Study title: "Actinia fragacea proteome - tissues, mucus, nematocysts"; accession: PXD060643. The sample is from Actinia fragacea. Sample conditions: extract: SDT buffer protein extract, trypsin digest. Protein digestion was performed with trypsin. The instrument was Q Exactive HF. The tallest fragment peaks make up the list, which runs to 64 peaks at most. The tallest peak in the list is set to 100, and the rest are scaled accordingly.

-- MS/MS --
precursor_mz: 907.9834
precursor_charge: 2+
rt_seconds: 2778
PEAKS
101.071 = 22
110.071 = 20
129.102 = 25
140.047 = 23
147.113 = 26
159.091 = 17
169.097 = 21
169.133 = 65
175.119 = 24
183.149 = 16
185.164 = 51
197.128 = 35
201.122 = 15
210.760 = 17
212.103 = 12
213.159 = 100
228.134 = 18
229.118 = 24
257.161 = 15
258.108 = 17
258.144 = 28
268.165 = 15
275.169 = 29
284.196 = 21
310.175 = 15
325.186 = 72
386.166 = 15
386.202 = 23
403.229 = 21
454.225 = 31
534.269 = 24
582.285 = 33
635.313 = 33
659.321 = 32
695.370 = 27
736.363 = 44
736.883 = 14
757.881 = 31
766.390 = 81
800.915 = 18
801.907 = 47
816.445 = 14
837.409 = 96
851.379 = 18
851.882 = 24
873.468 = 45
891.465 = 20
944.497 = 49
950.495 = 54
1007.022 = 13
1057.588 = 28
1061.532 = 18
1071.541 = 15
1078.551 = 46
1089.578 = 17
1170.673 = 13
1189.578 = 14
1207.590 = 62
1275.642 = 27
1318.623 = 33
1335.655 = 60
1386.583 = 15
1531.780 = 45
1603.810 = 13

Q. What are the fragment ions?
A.
- 147.113: y(1)
- 275.169: y(2)
- 403.229: y(3)
- 534.269: y(4)
- 635.313: y(5)
- 736.363: y(6)
- 837.409: y(7)
- 950.495: y(8)
- 1078.551: y(9)
- 1207.590: y(10)
- 1335.655: y(11)
- 1531.780: y(13)
- 766.390: y(13)(2+)
- 801.907: y(14)(2+)
- 213.159: b(2)
- 284.196: b(3)
- 129.102: y(1)-H2O
- 257.161: y(2)-H2O
- 258.144: y(2)-NH3
- 386.202: y(3)-NH3
- 1061.532: y(9)-NH3
- 1189.578: y(10)-H2O
- 1318.623: y(11)-NH3
- 659.321: y(11)-H2O(2+)
- 757.881: y(13)-NH3(2+)
- 185.164: a(2)
- 169.097: int. AP
- 169.133: int. PV-CO
- 197.128: int. PV
- 228.134: int. VQ
- 258.108: int. QE
- 268.165: int. APV
- 325.186: int. PVQ
- 386.166: int. QEQ
- 454.225: int. PVQE
- 582.285: int. PVQEQ
- 695.370: int. PVQEQL
- 101.071: immonium Q

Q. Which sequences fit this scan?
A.
- VLAPVQEQLTTTMQQK [0.99]

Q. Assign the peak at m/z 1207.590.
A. The identity of the m/z 1207.590 peak is y(10): the last 10 residues (EQLTTTMQQK), charge 1+.